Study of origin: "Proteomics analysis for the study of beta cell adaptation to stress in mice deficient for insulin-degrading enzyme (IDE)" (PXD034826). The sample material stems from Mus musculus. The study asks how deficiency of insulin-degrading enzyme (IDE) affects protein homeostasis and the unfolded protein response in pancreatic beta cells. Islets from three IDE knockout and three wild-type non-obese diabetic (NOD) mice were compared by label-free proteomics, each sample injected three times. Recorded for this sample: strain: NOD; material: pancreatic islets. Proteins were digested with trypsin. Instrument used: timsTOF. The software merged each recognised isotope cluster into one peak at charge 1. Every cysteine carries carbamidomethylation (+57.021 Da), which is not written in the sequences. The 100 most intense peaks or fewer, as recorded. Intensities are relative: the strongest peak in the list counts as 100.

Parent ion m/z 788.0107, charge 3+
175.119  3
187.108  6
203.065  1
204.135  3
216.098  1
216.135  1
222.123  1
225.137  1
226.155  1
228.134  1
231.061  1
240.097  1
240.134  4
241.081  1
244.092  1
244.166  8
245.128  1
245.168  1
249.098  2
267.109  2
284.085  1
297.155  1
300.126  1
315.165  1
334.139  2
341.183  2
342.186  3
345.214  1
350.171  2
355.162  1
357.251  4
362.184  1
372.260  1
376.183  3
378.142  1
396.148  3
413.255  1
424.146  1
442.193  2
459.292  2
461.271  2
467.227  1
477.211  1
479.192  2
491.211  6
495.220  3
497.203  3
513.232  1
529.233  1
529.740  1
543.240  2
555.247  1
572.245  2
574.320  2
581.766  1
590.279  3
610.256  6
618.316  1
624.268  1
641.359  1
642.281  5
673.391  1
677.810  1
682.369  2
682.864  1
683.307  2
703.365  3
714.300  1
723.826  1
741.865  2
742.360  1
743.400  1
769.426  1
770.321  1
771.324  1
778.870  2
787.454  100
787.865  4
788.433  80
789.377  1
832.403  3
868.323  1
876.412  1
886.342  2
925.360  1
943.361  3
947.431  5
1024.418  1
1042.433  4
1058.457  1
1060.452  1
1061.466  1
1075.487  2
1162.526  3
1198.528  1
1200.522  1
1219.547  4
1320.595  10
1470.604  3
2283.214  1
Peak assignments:
m/z 244.166: y2
m/z 372.260: y3
m/z 459.292: y4
m/z 574.320: y5
m/z 703.365: y6
m/z 832.403: y7
m/z 947.431: y8
m/z 1075.487: y9
m/z 1162.526: y10
m/z 581.766: y10 2+
m/z 1219.547: y11
m/z 1320.595: y12
m/z 240.134: b2
m/z 442.193: b4
m/z 513.232: b5
m/z 642.281: b6
m/z 771.324: b7
m/z 886.342: b8
m/z 943.361: b9
m/z 1042.433: b10
m/z 572.245: b11 2+
m/z 226.155: y2-H2O
m/z 1058.457: y9-NH3
m/z 529.740: y9-NH3 2+
m/z 222.123: b2-H2O
m/z 495.220: b5-H2O
m/z 624.268: b6-H2O
m/z 868.323: b8-H2O
m/z 925.360: b9-H2O
m/z 1024.418: b10-H2O
m/z 203.065: int(SD)
m/z 216.098: int(SQ)
m/z 216.135: int(KS)
m/z 244.092: int(QD)
m/z 315.165: int(GVTG)
m/z 245.168: y2 isotope
Assignment: [Gln->pyro-Glu]-QKSDAEEDGVTGSQDEEDSKPK
Certainty: 99%
Other candidates: n/a
Matched intensity: 22%
Bonds covered: 18 of 21
From protein: Calnexin (Canx, P35564)
Residues: 551-572
Organism: Mus musculus
Neutral mass: 2361.010 Da
Residues the ladder does not order: Q1-K2, S3-D4, P21-K22